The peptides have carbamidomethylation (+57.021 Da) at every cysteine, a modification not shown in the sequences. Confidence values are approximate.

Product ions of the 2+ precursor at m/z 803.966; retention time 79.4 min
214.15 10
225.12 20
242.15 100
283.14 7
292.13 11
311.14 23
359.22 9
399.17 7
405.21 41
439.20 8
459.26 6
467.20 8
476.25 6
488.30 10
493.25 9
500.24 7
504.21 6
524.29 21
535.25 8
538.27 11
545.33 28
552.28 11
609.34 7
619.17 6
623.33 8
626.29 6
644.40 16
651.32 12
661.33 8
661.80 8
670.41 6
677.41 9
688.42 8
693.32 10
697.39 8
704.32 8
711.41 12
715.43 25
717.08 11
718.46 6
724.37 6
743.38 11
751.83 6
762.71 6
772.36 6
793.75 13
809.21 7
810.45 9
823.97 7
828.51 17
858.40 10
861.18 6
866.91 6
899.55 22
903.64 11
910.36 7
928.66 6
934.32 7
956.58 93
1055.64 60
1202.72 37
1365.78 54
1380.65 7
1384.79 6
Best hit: LQYFVGAIAVGELVK
Confidence: very high, 99%
Molecular formula: C77H123N17O20
Calculated mass: 1605.9130 Da
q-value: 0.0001
Source protein: CCT-beta (TGME49_243710, A0A125YLE3)
Location: 25-39
Protein's organism: Toxoplasma gondii
Residues the ladder does not order: L1-Q2, G11-K15
Assigned peaks: y5 = 545.33; y6 = 644.40; y7 = 715.43; y8 = 828.51; y9 = 899.55; y10 = 956.58; y11 = 1055.64; y12 = 1202.72; y13 = 1365.78; b2 = 242.15; b3 = 405.21; b4 = 552.28; b2-NH3 = 225.12; b4-NH3 = 535.25; a2 = 214.15; a4 = 524.29; int(YF-CO) = 283.14; int(QY) = 292.13; int(YF) = 311.14; int(QYFV) = 538.27

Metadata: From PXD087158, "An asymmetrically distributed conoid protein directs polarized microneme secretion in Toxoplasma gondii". Source species: Toxoplasma gondii ME49. Proximity-labelling proteomics in Toxoplasma gondii to map protein neighbourhoods of the inner conoid. CF5-TurboID samples were compared with cytosolic TurboID controls, and N- and C-terminal ICAT TurboID fusions were compared with matching controls, with two to three biological replicates each. Biotinylated proteins enriched on streptavidin magnetic beads, separated by SDS-PAGE, in-gel reduced, alkylated and trypsin-digested; peptides analysed by LC-MS/MS on Orbitrap Astral and Orbitrap Eclipse. Recorded for this sample: extract: streptavidin enrichment of biotinylated proteins, in-gel tryptic digest. The peptides result from digestion with trypsin.